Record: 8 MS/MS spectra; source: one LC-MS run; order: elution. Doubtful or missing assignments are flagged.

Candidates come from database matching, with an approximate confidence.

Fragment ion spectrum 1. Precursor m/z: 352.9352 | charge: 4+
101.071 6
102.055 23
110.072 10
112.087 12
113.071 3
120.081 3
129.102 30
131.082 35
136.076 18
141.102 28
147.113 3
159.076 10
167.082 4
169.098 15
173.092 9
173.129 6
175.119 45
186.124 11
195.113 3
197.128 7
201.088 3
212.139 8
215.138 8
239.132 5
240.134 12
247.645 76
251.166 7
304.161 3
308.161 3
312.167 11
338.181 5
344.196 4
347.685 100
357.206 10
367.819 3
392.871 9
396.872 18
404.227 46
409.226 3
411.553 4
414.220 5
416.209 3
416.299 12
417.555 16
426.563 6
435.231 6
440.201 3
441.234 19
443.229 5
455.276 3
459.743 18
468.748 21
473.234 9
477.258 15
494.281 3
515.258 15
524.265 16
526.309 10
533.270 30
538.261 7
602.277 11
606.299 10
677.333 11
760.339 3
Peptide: SAK[+57.0215]EEIAEYRR
Estimated confidence: 0.90
Elemental formula: C59H97N19O21; Observed mass: 1407.712 Da
Assignments: 175.119 y1, 494.281 y3, 247.645 y3²⁺, 312.167 y4²⁺, 347.685 y5²⁺, 404.227 y6²⁺, 468.748 y7²⁺, 533.270 y8²⁺, 417.555 y9³⁺, 441.234 y10³⁺, 159.076 b2, 344.196 b3, 473.234 b4, 602.277 b5, 477.258 y3-NH3, 239.132 y3-NH3²⁺, 606.299 y4-NH3, 677.333 y5-NH3, 459.743 y7-H2O²⁺, 524.265 y8-H2O²⁺, 131.082 a2, 173.092 AE-CO internal, 201.088 AE internal, 102.055 Imm-E, 112.087 Imm-R-NH3, 136.076 Imm-Y

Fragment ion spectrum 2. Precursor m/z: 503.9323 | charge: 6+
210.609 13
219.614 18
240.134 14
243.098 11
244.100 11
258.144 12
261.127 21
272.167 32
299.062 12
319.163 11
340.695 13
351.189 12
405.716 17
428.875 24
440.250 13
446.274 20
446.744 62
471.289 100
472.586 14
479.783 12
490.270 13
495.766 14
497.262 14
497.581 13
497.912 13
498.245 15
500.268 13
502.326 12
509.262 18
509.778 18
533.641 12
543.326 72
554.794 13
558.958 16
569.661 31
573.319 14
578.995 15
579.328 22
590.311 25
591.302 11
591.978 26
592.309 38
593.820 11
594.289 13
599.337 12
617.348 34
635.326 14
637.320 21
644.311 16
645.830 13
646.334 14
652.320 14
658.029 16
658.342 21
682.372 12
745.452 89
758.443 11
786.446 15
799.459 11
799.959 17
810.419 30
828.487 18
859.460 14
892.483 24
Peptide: RGHSAQIAKPIRPGQHPAAS[+79.9663]PTHPSAIR
Estimated confidence: 0.75
Observed mass: 3017.550 Da
Assignments: 446.274 y4, 543.326 y5, 272.167 y5²⁺, 340.695 y6²⁺, 594.289 y11²⁺, 428.875 y12³⁺, 658.342 y18³⁺, 351.189 b3, 219.614 b4²⁺, 509.262 b5, 637.320 b6, 319.163 b6²⁺, 799.459 b15²⁺, 578.995 b16³⁺, 509.778 y10-H3PO4²⁺, 593.820 y12-H3PO4²⁺, 210.609 b4-H2O²⁺, 240.134 PAA internal, 579.328 b16³⁺+i, 799.959 b15²⁺+i

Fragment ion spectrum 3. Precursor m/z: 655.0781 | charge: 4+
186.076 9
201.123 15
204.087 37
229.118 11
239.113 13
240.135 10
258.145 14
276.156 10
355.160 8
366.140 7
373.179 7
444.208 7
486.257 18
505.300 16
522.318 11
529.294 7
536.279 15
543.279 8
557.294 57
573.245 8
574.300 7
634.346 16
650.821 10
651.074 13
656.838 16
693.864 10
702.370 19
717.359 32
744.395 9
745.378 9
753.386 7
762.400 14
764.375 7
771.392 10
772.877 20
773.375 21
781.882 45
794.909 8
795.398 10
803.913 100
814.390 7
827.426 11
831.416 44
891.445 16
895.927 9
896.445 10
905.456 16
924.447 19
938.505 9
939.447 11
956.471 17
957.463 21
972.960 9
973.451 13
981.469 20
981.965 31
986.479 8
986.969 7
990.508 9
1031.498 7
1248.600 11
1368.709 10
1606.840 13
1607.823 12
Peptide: DAM[+15.9949]ARQLSRMQQMELASGAPRPR with an M+1 precursor
Estimated confidence: 0.25
Next best: DAMARQLSRM[+15.9949]QQMELASGAPRPR with an M+1 precursor [0.20]; DAMARQLSRMQQM[+15.9949]ELASGAPRPR with an M+1 precursor [0.05]
The peaks do not settle the modification site.
Observed mass: 2616.283 Da (M+1 peak)
Assignments (first sequence): 656.838 y12²⁺, 973.451 b17-H2O²⁺

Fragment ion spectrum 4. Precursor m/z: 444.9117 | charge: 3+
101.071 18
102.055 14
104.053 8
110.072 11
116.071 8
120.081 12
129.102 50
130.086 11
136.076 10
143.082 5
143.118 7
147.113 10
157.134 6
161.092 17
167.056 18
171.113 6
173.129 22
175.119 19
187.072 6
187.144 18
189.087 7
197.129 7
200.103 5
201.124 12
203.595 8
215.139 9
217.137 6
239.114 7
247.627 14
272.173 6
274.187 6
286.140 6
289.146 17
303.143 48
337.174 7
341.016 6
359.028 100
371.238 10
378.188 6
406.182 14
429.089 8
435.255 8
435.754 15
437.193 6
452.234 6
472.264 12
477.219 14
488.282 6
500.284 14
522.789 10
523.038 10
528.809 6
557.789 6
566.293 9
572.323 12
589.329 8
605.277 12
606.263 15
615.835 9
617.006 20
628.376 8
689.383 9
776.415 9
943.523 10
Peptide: TSSISDLKEVPR with an M+1 precursor
Estimated confidence: 0.99
Elemental formula: C56H98N16O21; Observed mass: 1331.713 Da (M+1 peak)
Assignments: 175.119 y1, 272.173 y2, 371.238 y3, 500.284 y4, 628.376 y5, 943.523 y8, 472.264 y8²⁺, 528.809 y9²⁺, 572.323 y10²⁺, 615.835 y11²⁺, 189.087 b2, 161.092 a2, 102.055 Imm-E

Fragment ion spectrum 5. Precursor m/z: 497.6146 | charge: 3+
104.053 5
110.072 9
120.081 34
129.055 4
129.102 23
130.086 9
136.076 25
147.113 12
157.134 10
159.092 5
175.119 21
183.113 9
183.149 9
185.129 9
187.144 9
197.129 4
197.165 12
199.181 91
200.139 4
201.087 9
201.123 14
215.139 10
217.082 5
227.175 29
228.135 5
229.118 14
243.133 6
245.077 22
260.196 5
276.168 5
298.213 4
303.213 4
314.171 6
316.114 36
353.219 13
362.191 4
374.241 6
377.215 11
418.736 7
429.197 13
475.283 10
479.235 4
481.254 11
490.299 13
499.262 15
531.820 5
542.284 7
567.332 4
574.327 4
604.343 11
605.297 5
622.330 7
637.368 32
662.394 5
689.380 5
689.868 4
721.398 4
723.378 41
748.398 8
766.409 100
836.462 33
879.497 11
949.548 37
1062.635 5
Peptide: IDEAILITW[+31.9898]TKR
Estimated confidence: 0.90
Elemental formula: C67H111N17O21; Observed mass: 1489.822 Da
Assignments: 175.119 y1, 303.213 y2, 622.330 y4, 723.378 y5, 362.191 y5²⁺, 836.462 y6, 418.736 y6²⁺, 949.548 y7, 475.283 y7²⁺, 1062.635 y8, 531.820 y8²⁺, 567.332 y9²⁺, 689.380 y11²⁺, 229.118 b2, 429.197 b4, 542.284 b5, 605.297 y4-NH3, 201.123 a2, 298.213 AIL internal, 314.171 EAI internal, 316.114 DEA internal, 159.092 Imm-W

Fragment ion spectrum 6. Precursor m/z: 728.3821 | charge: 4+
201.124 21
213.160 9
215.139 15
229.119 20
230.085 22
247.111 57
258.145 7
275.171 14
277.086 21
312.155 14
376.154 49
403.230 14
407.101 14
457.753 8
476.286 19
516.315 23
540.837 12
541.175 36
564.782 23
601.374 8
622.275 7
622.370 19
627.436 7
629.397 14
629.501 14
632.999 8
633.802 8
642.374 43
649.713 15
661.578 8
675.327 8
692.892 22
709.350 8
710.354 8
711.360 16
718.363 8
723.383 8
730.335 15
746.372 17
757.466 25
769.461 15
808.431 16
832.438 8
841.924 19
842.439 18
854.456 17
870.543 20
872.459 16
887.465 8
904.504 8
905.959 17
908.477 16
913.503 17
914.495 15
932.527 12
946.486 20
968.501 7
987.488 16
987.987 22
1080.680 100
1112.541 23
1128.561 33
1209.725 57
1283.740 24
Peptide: APPPLPPVYSM[+15.9949]ETETPTAEDIQLLKR with an M+1 precursor
Estimated confidence: 0.60
Observed mass: 2909.499 Da (M+1 peak)
Assignments: 1283.740 y11, 642.374 y11²⁺, 692.892 y12²⁺, 872.459 y15²⁺, 476.286 b5, 769.461 b8, 932.527 b9

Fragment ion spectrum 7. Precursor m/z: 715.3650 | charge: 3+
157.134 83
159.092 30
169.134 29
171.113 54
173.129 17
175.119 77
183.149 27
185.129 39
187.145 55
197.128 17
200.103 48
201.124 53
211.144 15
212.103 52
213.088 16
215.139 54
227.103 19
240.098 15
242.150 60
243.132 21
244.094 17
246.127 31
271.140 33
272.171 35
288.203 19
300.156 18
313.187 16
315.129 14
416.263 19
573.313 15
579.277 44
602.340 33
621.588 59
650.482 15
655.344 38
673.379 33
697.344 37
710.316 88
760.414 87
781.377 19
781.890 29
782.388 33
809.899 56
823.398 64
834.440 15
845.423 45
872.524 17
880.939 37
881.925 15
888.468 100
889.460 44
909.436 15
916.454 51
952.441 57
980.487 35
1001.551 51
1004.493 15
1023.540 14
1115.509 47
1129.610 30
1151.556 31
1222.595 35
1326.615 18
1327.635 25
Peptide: ALGAAAAGPELAELQEMW[+31.9898]KR
Estimated confidence: 0.60
Next best: ALGAAAAGPELAELQEM[+31.9898]WKR [0.30]
The peaks do not settle the modification site.
Observed mass: 2143.073 Da
Assignments (first sequence): 175.119 y1, 781.377 y5, 909.436 y6, 1151.556 y8, 1222.595 y9, 809.899 y13²⁺, 845.423 y14²⁺, 880.939 y15²⁺, 916.454 y16²⁺, 980.487 y18²⁺, 185.129 b2, 242.150 b3, 313.187 b4, 1004.493 y7-H2O, 157.134 a2, 200.103 GAA internal, 271.140 GAAA internal, 159.092 Imm-W

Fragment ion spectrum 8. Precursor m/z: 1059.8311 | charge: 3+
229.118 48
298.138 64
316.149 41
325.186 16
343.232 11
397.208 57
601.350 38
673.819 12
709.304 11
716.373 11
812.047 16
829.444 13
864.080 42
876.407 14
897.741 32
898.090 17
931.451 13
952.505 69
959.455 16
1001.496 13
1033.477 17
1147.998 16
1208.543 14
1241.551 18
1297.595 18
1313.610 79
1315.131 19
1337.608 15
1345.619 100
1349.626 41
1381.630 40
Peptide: DISVAPLNADDQTLLEQM[+15.9949]MDQDDGVRNR with an M+2 precursor
Estimated confidence: 0.45
Next best: DISVAPLNADDQTLLEQMM[+15.9949]DQDDGVRNR with an M+2 precursor [0.40]
The peaks do not settle the modification site.
Observed mass: 3176.471 Da (M+2 peak)
Assignments (first sequence): 601.350 y5, 716.373 y6, 959.455 y8, 1147.998 y19²⁺, 1345.619 y23²⁺, 229.118 b2, 316.149 b3, 1313.610 y23-CH4SO²⁺, 298.138 b3-H2O, 397.208 b4-H2O, 325.186 PLN internal

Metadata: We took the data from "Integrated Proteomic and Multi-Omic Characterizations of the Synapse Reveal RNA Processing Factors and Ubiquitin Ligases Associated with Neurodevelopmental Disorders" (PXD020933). Species listed for the study: Homo sapiens and Mus musculus. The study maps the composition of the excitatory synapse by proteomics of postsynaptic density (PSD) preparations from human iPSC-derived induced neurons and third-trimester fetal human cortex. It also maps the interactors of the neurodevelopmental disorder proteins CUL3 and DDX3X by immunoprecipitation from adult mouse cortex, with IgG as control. PSD fractionation (sucrose/Triton/deoxycholate) or antibody immunoprecipitation from cortex lysate; SDS-PAGE, gel slices trypsin-digested, peptides extracted, stage-tip desalting; nanoLC (EASY-nLC1200) on Q Exactive Plus Orbitrap. The sample: strain: hiPSC-derived induced neurons; material: induced neurons; time: 3 weeks; extract: postsynaptic density fraction. Protease: trypsin. Fragmentation method: HCD.